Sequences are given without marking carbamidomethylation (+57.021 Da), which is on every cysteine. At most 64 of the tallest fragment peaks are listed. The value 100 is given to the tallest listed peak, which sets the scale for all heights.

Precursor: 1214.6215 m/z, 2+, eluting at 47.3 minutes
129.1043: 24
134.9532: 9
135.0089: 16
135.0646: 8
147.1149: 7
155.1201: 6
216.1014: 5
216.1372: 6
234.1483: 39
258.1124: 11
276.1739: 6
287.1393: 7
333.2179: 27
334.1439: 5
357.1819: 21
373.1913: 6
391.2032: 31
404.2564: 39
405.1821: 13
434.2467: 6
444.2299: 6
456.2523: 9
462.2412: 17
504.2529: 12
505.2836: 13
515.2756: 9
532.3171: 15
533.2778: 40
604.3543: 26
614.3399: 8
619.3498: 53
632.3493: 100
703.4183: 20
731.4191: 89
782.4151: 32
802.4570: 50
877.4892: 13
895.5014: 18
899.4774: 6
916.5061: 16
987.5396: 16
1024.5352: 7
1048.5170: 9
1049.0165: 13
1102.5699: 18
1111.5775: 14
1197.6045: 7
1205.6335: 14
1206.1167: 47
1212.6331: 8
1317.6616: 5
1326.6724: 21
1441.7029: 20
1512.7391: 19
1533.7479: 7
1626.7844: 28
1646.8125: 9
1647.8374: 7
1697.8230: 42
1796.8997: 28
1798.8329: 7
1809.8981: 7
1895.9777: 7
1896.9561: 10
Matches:
#1 KFDAAVVANADNTSELYSQAVSK (firm)
Elemental formula: C105H166N28O38
Theoretical neutral mass: 2427.1918 Da
Share of listed intensity explained: 88%
Cleavages seen: 20 of 22
From protein: Small ribosomal subunit protein bS20 (rpsT, A0A1D2LFN6)
Organism: Brochothrix thermosphacta
Precursor neutral mass: 2427.228 Da
Residues the ladder does not order: K1-F2, S14-E15
Assigned peaks: 632.35 b6; 731.42 b7; 619.35 y6; 802.46 b8; 1206.12 precursor-NH3++; 1697.82 y16; 533.28 b5; 234.15 y2; 404.26 y4; 782.42 y7; 391.20 b3; 1796.90 y17; 1626.78 y15; 333.22 y3; 604.35 a6; 129.10 y1-H2O; 1326.67 y12; 357.18 int(DAAV); 1441.70 y13; 1512.74 y14; 895.50 y8; 1102.57 b11; 462.24 b4; 916.51 b9; 987.54 b10; 532.32 y5; 1111.58 y10; 877.49 y8-H2O; 1049.02 b20++ iso1; 505.28 a5; 405.18 int(FDAA); 258.11 int(DAA); 1646.81 b16; 1048.52 b20++; 614.34 b6-H2O; 1212.63 y11; 147.11 y1; 1809.90 b17; 1895.98 y18; 287.14 int(SQA); 1533.75 b15; 373.19 b3-H2O; 276.17 b2; 216.14 y2-H2O; 899.48 b9-NH3; 434.25 a4; 444.23 b4-H2O; 216.10 int(NT); 1317.66 b13; 334.14 int(FDA)

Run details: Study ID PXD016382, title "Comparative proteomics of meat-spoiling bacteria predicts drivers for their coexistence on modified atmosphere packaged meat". Experimental condition: material: bacterial cells; medium: meat simulation medium; time: exponential growth phase. Protein cleavage by trypsin. Spectra were recorded on Q Exactive HF-X using HCD fragmentation.